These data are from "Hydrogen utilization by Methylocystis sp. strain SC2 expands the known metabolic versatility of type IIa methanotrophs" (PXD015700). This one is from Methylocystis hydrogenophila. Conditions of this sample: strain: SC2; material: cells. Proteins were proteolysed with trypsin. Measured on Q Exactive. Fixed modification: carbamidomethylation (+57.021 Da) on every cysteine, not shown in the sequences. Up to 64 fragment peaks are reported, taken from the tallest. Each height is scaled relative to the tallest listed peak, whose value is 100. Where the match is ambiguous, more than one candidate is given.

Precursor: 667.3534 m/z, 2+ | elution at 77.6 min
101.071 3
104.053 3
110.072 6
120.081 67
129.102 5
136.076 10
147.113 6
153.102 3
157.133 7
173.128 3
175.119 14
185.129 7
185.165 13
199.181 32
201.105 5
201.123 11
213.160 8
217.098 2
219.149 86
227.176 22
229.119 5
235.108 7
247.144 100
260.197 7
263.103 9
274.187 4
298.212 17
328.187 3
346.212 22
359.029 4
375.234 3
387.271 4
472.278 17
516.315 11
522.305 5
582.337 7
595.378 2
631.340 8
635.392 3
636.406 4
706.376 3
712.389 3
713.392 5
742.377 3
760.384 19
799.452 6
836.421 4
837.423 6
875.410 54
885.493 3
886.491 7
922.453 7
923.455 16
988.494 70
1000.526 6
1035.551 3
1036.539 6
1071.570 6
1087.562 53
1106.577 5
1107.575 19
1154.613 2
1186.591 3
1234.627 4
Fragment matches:
247.144 b2
219.149 a2
988.494 y8
120.081 imm(F)
875.410 y7
1087.562 y9
346.212 b3
760.384 y6
175.119 y1
185.165 VL-CO internal
516.315 y4
201.123 LD-CO internal
631.340 y5
213.160 VL internal
229.119 LD internal
1234.627 y10
387.271 y3
274.187 y2
328.187 VLD internal
742.377 y6-H2O
Hits: {"VFVLDEDEIVR": "99%"}
Modified residues: none
Elemental formula: C60H96N14O20
Calculated monoisotopic mass: 1332.6925 Da
Precursor error: -0.2 ppm
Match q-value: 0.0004
Order taken from the database: none
Probably co-isolated: LIALSEAYPDLK (2+, m/z 666.87): y1 147.113, b2 227.176, y2 260.197, b3 298.212, y4 472.278, y6 706.376, y8 922.453, y10 1106.577